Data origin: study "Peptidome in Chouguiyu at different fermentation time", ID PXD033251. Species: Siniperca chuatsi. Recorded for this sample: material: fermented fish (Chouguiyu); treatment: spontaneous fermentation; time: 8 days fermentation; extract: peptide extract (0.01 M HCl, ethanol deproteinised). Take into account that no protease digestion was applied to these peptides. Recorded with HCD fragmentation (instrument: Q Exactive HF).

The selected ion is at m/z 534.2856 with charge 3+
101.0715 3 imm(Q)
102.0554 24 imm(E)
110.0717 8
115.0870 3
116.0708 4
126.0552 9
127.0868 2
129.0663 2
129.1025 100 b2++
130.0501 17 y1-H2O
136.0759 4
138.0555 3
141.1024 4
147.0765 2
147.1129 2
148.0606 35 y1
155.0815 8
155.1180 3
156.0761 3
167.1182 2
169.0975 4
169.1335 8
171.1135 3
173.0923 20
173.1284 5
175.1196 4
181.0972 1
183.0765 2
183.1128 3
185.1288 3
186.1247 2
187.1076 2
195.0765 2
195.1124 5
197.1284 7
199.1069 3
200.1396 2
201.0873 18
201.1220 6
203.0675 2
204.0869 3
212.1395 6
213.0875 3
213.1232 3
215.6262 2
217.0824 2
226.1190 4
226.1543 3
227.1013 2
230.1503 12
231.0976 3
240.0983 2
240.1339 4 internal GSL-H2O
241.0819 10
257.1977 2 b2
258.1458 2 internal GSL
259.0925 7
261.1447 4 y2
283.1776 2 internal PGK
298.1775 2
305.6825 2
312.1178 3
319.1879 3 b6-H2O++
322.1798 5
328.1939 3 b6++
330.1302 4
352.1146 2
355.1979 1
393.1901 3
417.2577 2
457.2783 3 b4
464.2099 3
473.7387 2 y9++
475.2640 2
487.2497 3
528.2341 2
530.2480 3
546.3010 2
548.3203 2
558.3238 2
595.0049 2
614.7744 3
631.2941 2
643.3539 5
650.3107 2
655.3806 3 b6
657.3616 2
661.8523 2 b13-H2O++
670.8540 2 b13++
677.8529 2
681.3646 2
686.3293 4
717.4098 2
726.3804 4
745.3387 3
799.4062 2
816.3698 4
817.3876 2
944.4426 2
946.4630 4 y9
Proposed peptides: {"KKAEPTPGKMQGSLE": "90%"}
Elemental formula: C68H117N19O23S
Calculated monoisotopic mass: 1599.8290 Da
Mass error: +3.7 ppm
Explained intensity: 41%
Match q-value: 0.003
Apparently also in the isolation window: AEEAEEQANTHMSR, charge 3, m/z 534.90; its peaks: y1 (175.1196), b2 (201.0873), b3 (330.1302), y3 (393.1901), y4 (530.2480), y6 (745.3387), y8 (944.4426)